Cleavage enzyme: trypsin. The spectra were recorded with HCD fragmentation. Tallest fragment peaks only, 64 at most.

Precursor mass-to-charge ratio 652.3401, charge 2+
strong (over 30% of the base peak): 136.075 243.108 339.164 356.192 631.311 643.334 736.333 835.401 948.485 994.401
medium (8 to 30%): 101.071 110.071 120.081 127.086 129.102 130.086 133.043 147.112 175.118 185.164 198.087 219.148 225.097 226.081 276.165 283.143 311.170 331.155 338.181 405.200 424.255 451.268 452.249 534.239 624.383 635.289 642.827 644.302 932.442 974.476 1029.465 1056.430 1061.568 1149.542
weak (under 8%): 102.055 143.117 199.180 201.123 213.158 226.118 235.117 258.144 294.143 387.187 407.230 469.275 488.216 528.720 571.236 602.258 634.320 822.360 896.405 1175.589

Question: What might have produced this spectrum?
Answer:
#1 QNIIVTTEEEK 0.99

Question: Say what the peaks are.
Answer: 101.071 a1 | 102.055 E immonium | 129.102 y1-H2O | 130.086 y1-NH3 | 147.112 y1 | 185.164 internal IV-CO | 201.123 internal VT | 213.158 internal IV | 225.097 b2-H2O | 226.081 b2-NH3 | 243.108 b2 | 258.144 y2-H2O | 338.181 b3-H2O | 339.164 b3-NH3 | 356.192 b3 | 387.187 y3-H2O | 405.200 y3 | 451.268 b4-H2O | 452.249 b4-NH3 | 469.275 b4 | 534.239 y4 | 635.289 y5 | 643.334 precursor-H2O(2+) | 736.333 y6 | 835.401 y7 | 948.485 y8 | 1061.568 y9

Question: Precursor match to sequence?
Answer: Theoretical m/z 652.3406; mass error -0.8 ppm.